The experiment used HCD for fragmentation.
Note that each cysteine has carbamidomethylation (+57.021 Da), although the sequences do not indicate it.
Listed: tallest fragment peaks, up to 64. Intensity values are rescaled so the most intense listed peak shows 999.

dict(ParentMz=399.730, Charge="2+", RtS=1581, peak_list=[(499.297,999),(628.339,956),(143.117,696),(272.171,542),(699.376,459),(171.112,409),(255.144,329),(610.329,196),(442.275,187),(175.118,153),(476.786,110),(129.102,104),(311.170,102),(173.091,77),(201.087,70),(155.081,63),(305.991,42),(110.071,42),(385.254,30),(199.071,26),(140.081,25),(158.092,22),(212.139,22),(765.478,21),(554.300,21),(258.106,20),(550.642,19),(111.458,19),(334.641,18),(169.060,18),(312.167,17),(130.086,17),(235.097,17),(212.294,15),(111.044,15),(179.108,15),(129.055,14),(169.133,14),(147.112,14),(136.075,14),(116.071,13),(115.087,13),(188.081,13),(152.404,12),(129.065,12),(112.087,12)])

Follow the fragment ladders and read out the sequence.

For the precursor at m/z 399.730 in charge state 2+, the neutral mass is 797.445 Da.

Series: y; read from: C-terminus; start: water plus a proton (19.018):
y1 175.118: +156.100 = R
y2 272.171: +97.053 = P
y3 385.254: +113.083 = L/I
y4 442.275: +57.021 = G
y5 499.297: +57.022 = G
y6 628.339: +129.042 = E
y7 699.376: +71.037 = A
Going from the last y ion to the whole peptide (MH+): 99.08 = V

The assignment is VAEGGLPR, and calculation gives its mass as 797.440 Da. Note that the steps do not separate L from I.

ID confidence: very likely, 90%
What each peak is: 499.297 [y(5)+], 628.339 [y(6)+], 143.117 [a(2)+], 272.171 [y(2)+], 699.376 [y(7)+], 171.112 [b(2)+], 255.144 [y(2)-NH3+], 610.329 [y(6)-H2O+], 442.275 [y(4)+], 175.118 [y(1)+], 173.091 [int(AE-CO)], 201.087 [int(AE)], 385.254 [y(3)+], 158.092 [y(1)-NH3+], 258.106 [int(AEG)], 112.087 [immonium R-NH3]